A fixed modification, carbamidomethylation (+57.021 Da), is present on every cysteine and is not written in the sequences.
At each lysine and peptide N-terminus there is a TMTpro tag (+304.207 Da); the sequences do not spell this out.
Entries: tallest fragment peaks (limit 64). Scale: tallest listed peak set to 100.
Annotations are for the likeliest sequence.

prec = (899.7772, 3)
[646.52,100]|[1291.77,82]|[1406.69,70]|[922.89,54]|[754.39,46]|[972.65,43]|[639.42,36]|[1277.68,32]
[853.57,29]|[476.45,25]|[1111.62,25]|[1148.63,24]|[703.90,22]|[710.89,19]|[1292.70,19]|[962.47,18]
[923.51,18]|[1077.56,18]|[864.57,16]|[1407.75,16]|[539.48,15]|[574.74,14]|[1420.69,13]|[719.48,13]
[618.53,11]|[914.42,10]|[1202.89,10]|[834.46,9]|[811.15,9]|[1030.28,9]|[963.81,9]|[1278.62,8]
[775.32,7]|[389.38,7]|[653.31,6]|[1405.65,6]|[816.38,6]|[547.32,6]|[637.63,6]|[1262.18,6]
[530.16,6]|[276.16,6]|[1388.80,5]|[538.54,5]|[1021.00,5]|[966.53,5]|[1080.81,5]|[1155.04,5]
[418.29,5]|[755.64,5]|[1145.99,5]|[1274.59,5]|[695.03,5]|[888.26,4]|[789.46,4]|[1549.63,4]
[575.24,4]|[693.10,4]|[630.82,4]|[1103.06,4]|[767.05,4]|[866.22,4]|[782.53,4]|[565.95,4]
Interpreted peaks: y2 +TR at 276.16, y3 +I at 389.38, y4 +S at 476.45, y5 +Y at 639.42, y6 +D at 754.39, y7 +V at 853.57, y8 +L at 966.53, y11 +PNN at 1291.77, y11^2 at 646.52, y12 +E at 1420.69, y12^2 at 710.89, y13^2 +E at 775.32, y14^2 +A at 811.15, b1 +I at 418.29, b2 +E at 547.32, b3 +A at 618.53, b4 +T at 719.48, b5 +D at 834.46, b6 +Q at 962.47, b7 +D at 1077.56, b7^2 at 539.48, b8 +A at 1148.63, b9 +E at 1277.68, b10 +E at 1406.69, b10^2 at 703.90, b14^2 at 922.89, b15^2 +V at 972.65, b16^2 +D at 1030.28, b17^2 +Y at 1111.62, b18^2 +S at 1155.04, b20^2 +IT at 1262.18, b10-18 at 1388.80, b10-18^2 at 695.03, b15-18^2 at 963.81, b16-18^2 at 1021.00, b18-18^2 at 1145.99, b19-18^2 at 1202.89, b9+i at 1278.62, y11+i at 1292.70, b10+i at 1407.75
Possible peptides:
* IEATDQDAEEPNNLVDYSITR | near certain
Modifications: only the fixed ones
Formula: C108[13C]7H182N28[15N]2O44
Bond coverage: 18 of 20
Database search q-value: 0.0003
Source protein: Cadherin-related family member 1 (Cdhr1, Q8VHP6)
Protein positions: 594-614
Observed mass: 2696.310 Da
Order not shown by the fragments: P11-N13

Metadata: Organism: Mus musculus. The sample: material: retina; mixed conditions: nine mouse strains at 4, 12 and 18 months, both sexes, plus pooled carrier channel. Cleavage enzyme: trypsin. Mass spectrometer Orbitrap Eclipse, fragmentation CID. MS2 resolution: low (0.5 m/z tolerance).